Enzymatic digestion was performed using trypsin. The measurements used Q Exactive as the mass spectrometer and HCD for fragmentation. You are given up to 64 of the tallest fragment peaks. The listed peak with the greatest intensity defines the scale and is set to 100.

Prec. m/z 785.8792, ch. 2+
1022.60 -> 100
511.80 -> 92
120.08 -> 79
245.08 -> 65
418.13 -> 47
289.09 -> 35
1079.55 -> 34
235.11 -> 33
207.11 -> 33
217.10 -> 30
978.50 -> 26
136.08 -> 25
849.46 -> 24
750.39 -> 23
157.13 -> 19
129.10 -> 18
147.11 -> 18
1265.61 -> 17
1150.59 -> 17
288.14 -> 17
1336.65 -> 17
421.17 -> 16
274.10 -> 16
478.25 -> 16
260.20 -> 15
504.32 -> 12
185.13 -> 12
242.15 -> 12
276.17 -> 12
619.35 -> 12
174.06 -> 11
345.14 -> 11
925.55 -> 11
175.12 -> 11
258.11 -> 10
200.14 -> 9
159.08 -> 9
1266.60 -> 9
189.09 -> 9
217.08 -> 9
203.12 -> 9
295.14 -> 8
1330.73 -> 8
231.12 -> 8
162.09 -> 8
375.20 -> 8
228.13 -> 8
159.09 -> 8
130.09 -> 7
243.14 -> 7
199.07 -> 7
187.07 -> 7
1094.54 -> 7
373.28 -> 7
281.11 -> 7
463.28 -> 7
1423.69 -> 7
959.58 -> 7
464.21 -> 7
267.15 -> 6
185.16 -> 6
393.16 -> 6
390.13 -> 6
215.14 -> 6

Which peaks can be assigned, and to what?
m/z 147.11: y1
m/z 260.20: y2
m/z 373.28: y3
m/z 504.32: y4
m/z 619.35: y5
m/z 750.39: y6
m/z 849.46: y7
m/z 978.50: y8
m/z 1079.55: y9
m/z 1150.59: y10
m/z 1265.61: y11
m/z 1336.65: y12
m/z 1423.69: y13
m/z 235.11: b2
m/z 421.17: b4
m/z 129.10: y1-18
m/z 130.09: y1-17
m/z 217.10: b2-18
m/z 288.14: b3-18
m/z 207.11: a2
m/z 258.11: internal ADA
m/z 274.10: internal SAD
m/z 345.14: internal SADA
m/z 120.08: imm. F

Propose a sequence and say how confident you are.
FSADATEVMDMLLK (0.99)

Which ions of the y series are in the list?
y1, y2, y3, y4, y5, y6, y7, y8, y9, y10, y11, y12 and y13.

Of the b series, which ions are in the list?
b2 and b4.